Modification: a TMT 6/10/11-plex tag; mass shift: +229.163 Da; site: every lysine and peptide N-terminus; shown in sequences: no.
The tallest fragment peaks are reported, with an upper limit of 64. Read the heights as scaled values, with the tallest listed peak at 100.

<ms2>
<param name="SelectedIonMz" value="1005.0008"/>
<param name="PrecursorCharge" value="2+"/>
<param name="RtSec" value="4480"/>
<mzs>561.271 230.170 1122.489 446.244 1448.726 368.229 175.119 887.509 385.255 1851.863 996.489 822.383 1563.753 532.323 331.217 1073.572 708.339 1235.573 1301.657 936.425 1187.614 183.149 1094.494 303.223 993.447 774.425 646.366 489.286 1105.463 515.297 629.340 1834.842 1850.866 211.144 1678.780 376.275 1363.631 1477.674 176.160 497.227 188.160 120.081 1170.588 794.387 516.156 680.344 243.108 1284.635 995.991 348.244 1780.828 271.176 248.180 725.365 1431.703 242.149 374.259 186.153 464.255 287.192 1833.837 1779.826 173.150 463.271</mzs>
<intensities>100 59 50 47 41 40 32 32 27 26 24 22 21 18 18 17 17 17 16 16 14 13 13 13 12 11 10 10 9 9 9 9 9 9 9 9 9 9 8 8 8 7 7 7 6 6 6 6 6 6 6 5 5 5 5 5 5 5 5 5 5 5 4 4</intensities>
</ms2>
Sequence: TDDFNNGEIQNFPIR
Probability correct: 99%
Chemical formula: C85[13C]4H134N23[15N]O29; Monoisotopic mass: 2007.9853 Da; Precursor mass error: +0.9 ppm; Explained intensity: 85%; Bond coverage: 13 of 14; Source protein: Solute carrier family 12 member 9 (Dmel\CG10413, Q9VJ75); Position in protein: 678-692; Organism: Drosophila melanogaster; Precursor neutral mass: 2007.987 Da; Residues the ladder does not order: P13-I14
Peak identities: 120.08 (imm. F), 175.12 (y1), 183.15 (PI-CO internal), 211.14 (PI internal), 230.17 (whole tag), 242.15 (IQ internal), 243.11 (QN internal), 271.18 (y2-NH3), 303.22 (a1), 331.22 (b1), 368.23 (y3-NH3), 385.26 (y3), 446.24 (b2), 515.30 (y4-NH3), 532.32 (y4), 561.27 (b3), 629.34 (y5-NH3), 646.37 (y5), 680.34 (a4), 708.34 (b4), 774.43 (y6), 794.39 (a5), 822.38 (b5), 887.51 (y7), 936.43 (b6), 993.45 (b7), 995.99 (parent-H2O^2), 996.49 (parent-NH3^2), 1073.57 (y9), 1094.49 (a8), 1105.46 (b8-NH3), 1122.49 (b8), 1170.59 (y10-NH3), 1187.61 (y10), 1235.57 (b9), 1284.64 (y11-NH3), 1301.66 (y11), 1363.63 (b10), 1431.70 (y12-NH3), 1448.73 (y12), 1477.67 (b11), 1563.75 (y13), 1678.78 (y14)

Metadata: Sample from Drosophila melanogaster. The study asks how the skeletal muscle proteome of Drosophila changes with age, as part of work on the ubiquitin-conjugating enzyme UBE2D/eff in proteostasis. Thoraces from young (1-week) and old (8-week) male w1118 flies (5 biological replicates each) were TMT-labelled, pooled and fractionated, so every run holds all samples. Experimental condition: run type: fraction series; strain: w1118; material: thorax (skeletal muscle), male; mixed conditions: age 1 week and 8 weeks; fraction: 7. Proteolysis: trypsin. Note that the data were acquired on Orbitrap Fusion with HCD fragmentation.